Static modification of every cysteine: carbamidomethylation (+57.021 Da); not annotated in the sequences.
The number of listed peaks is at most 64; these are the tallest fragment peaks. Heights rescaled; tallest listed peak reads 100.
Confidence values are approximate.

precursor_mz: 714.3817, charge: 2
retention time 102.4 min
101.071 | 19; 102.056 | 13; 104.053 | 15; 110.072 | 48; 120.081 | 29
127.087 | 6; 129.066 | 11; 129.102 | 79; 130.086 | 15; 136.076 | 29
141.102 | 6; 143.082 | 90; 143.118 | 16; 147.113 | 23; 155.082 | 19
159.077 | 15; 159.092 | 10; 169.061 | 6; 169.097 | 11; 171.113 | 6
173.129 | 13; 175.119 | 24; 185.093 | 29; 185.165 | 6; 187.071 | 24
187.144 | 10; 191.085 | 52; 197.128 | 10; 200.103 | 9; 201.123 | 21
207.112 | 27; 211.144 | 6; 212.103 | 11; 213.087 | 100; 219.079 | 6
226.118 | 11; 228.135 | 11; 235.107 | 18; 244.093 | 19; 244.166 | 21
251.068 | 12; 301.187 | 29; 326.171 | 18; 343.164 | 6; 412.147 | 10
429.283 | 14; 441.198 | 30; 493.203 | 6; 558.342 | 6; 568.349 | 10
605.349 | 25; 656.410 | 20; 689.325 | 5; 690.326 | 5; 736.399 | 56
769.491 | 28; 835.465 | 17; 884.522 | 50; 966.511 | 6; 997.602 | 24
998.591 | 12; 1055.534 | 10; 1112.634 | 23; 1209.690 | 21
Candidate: SMPDLDLNLKGPK (0.50) or SMPDIDLNLKGPK (0.50)
Identified fragments, taking the likeliest candidate:
- 147.11: y1
- 244.17: y2
- 301.19: y3
- 429.28: y4
- 656.41: y6
- 769.49: y7
- 884.52: y8
- 997.60: y9
- 1112.63: y10
- 1209.69: y11
- 605.35: y11^2
- 219.08: b2
- 129.10: y1-H2O
- 130.09: y1-NH3
- 191.09: a2
- 326.17: internal PDL
- 343.16: internal DLN
- 441.20: internal PDLD
- 104.05: immonium M

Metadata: Species sampled: Homo sapiens. Conditions of this sample: material: colon mucosa biopsy (sigmoid); clinical group: ulcerative colitis (non-inflamed tissue); method: nanoLC C18, Q Exactive Plus, positive DDA, label-free. These are HCD spectra.